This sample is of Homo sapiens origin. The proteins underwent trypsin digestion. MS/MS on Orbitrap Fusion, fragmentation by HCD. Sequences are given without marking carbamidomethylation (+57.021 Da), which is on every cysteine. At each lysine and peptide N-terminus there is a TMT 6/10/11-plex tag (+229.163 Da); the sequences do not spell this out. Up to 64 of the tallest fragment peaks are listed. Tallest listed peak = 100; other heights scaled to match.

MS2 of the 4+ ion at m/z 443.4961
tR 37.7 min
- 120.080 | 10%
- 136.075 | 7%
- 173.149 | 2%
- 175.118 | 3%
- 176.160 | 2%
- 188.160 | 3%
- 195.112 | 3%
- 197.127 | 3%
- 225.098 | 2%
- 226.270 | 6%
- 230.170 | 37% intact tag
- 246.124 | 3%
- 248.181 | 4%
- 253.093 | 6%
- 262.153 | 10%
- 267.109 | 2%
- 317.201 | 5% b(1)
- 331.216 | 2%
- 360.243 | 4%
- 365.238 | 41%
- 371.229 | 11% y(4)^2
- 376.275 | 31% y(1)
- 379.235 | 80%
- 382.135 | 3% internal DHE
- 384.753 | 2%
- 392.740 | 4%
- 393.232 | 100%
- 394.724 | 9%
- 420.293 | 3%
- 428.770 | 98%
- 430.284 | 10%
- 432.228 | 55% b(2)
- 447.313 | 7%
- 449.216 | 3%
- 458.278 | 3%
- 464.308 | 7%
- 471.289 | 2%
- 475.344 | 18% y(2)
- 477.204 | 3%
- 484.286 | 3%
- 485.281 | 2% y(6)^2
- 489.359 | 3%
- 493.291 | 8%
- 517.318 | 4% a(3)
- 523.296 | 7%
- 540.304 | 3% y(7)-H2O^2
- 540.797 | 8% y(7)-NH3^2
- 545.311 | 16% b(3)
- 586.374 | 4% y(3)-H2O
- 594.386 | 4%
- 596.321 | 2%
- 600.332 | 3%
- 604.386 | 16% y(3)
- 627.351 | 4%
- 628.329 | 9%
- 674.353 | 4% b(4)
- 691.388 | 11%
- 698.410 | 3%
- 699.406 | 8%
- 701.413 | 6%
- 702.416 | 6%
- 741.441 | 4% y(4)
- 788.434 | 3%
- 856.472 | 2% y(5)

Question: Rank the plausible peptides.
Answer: SDLEQLDHEVK, probability 99%

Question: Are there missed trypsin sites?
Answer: No missed sites.

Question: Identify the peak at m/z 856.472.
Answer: The identity of the m/z 856.472 peak is y(5): the last 5 residues (DHEVK), charge 1+.

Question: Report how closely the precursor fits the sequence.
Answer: Taking 443.4964 as the calculated m/z, the error equals -0.7 ppm.

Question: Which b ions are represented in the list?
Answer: b1, b2, b3 and b4.